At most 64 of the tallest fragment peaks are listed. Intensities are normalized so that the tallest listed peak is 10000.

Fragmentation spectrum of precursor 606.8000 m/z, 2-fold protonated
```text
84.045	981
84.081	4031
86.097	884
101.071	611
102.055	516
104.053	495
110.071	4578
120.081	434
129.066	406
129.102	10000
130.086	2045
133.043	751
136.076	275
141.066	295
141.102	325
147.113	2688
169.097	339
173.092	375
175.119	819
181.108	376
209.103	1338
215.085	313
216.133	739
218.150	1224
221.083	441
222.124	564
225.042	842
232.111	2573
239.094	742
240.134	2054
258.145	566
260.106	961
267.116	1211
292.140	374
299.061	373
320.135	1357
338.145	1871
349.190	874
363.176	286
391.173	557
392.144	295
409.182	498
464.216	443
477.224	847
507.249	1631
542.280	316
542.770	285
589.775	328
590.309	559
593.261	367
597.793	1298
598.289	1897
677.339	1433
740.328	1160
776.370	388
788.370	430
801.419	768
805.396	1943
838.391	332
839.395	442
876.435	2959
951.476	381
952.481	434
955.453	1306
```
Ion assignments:
129.102 y1-H2O
84.081 Imm-K-NH3
147.113 y1
240.134 b2-H2O
130.086 y1-NH3
598.289 parent-NH3^2
955.453 y8
597.793 parent-H2O^2
218.150 y2
740.328 y6
84.045 Imm-E-H2O
349.190 y3
258.145 b2
102.055 a1
104.053 Imm-M
464.216 y4
120.081 Imm-F
593.261 y5
542.280 y9^2
392.144 internal-FED
Call: EKSKFEDMAK (confidence 0.95)
Molecular formula: C52H85N13O18S; Monoisotopic mass: 1211.5856 Da; Share of listed intensity explained: 46%; Bond coverage: 8 of 9; Source protein: High mobility group protein B2 (HMGB2, P26583); Species: Homo sapiens; Order taken from the database: S3-K4

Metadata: This one is from Homo sapiens. Recorded for this sample: material: cultured cells; fraction: HILIC fraction 14. Proteins were digested with trypsin. How were the ions fragmented? By HCD.